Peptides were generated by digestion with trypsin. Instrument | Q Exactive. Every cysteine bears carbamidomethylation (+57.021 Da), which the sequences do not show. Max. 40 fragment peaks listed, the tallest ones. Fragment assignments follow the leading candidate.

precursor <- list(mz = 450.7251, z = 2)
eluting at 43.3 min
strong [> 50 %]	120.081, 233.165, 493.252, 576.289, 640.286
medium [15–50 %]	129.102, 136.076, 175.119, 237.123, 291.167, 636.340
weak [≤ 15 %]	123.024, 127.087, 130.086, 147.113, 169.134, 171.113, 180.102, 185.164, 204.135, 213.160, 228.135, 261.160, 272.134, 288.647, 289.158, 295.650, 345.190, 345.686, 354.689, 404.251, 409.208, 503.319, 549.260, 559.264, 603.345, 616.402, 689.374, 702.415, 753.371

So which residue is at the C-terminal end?
R = arginine.

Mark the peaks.
120.081 is imm F | 175.119 is y1+ | 233.165 is a2+ | 261.160 is b2+ | 272.134 is y2-NH3+ | 289.158 is y2+ | 493.252 is y4+ | 576.289 is y5-CH4SO+ | 640.286 is y5+ | 689.374 is y6-CH4SO+ | 753.371 is y6+

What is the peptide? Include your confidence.
FLM[+15.9949]GFNR (prob. 0.99)

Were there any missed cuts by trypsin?
It has none.

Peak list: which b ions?
b2.

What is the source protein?
Decaprenyl diphosphate synthase (uppS, P9WFF7), residues 134 to 140.